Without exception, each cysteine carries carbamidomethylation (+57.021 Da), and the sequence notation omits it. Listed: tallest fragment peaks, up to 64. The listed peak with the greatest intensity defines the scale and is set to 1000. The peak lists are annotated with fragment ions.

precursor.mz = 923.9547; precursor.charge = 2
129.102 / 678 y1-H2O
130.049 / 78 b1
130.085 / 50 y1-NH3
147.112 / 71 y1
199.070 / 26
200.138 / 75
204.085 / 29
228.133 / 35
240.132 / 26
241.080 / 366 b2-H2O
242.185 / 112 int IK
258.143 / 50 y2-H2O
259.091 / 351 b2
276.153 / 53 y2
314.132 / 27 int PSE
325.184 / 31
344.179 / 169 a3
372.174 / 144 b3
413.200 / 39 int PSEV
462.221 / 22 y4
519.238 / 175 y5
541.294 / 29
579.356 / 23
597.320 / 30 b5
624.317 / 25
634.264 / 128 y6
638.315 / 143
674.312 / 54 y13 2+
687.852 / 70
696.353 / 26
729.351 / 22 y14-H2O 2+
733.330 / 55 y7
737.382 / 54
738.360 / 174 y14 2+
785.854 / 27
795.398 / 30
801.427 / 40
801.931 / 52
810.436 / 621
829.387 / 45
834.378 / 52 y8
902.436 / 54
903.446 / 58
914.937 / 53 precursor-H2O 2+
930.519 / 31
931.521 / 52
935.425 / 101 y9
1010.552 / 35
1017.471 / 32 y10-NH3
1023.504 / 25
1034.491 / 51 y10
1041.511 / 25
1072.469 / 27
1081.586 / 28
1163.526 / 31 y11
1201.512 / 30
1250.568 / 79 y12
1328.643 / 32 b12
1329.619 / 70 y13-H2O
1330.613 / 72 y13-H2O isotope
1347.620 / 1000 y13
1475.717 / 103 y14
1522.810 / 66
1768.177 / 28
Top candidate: (ac)-SEIKPSEVTTVDGGEEK, 0.90
PTMs: acetylation on the N-terminus | Molecular formula: C77H127N19O33 | Precursor mass error: +5.7 ppm | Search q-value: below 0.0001 | Protein match: 5'-nucleotidase, cytosolic IB b (LOC115574610, A0A671Y2P5) | Protein positions: 2-18 | Taxon: Sparus aurata | Measured neutral mass: 1845.895 Da | Order not fixed by the main ion series: G14-E15
Another precursor seems to contribute: NLPPSGTVASSGISPHVVK/2 at m/z 924.00, with b2 228.133, b3 325.184, y5 579.356, y10 1010.552, y11 1081.586, y16 1522.810

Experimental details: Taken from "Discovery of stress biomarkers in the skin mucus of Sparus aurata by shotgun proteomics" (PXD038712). Species of origin: Sparus aurata. The sample: material: skin mucus; treatment: hypoxia. Proteolysis was carried out with trypsin. The mass spectrometer was Q Exactive.